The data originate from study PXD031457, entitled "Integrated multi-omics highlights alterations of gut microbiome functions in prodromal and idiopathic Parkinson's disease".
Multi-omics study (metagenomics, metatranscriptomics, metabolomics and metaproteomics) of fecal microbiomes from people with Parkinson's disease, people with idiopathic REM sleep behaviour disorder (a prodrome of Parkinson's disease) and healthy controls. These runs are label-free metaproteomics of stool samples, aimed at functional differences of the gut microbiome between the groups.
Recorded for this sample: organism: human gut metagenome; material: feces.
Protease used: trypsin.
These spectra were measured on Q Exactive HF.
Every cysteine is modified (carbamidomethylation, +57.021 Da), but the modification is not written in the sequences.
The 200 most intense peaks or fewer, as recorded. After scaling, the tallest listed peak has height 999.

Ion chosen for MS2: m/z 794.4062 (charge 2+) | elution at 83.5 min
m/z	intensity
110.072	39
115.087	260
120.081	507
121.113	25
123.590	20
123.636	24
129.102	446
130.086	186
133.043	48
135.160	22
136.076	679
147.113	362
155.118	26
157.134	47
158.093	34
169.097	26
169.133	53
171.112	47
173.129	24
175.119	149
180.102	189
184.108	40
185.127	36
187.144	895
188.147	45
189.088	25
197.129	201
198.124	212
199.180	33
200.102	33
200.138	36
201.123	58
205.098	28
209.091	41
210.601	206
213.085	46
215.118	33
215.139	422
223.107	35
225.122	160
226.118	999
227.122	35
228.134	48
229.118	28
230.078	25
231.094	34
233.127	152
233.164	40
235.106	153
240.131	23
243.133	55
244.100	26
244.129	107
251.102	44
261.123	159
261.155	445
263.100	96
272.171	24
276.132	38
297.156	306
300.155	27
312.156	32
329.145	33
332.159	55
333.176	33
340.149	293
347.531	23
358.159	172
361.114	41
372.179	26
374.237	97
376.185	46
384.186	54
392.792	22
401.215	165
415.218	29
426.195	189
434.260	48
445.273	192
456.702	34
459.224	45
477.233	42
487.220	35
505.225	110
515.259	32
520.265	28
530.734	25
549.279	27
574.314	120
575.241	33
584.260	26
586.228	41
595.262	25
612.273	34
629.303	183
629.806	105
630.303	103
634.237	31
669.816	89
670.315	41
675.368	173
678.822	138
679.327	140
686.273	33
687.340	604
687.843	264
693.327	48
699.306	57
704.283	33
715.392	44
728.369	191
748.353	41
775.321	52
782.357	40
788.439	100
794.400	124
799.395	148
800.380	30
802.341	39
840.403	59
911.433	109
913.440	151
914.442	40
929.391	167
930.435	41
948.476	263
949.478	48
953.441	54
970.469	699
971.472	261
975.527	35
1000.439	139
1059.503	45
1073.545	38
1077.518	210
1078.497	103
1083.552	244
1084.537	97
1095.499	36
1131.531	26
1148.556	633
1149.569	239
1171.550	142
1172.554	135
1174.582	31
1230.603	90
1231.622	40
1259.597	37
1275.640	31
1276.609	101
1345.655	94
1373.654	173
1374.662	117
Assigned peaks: 147.113 y1, 261.155 y2, 374.237 y3, 445.273 y4, 574.314 y5, 675.368 y6, 788.439 y7, 948.476 y8, 1077.518 y9, 1148.556 y10, 1276.609 y11, 1373.654 y12, 687.340 y12++, 215.139 b2, 913.440 b8, 129.102 y1-H2O, 130.086 y1-NH3, 244.129 y2-NH3, 1059.503 y9-H2O, 1131.531 y10-NH3, 1259.597 y11-NH3, 678.822 y12-NH3++, 197.129 b2-H2O, 782.357 b7-H2O, 187.144 a2, 794.400 precursor++, 297.156 int. PQA, 329.145 int. QAE, 361.114 int. AEC, 415.218 int. LTEA, 426.195 int. PQAE, 586.228 int. PQAEC, 699.306 int. PQAECL, 133.043 C(cam) immonium, 188.147 a2 M+1, 679.327 y12-NH3++ M+1, 687.843 y12++ M+1, 914.442 b8 M+1, 949.478 y8 M+1, 1149.569 y10 M+1, 1374.662 y12 M+1
What it could be:
1. TIPQAECLTEALNK	confident, 99%
Theoretical neutral mass: 1586.7974 Da
Matched intensity: 43%
Bonds covered: 12 of 13
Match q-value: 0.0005
Neutral mass: 1586.798 Da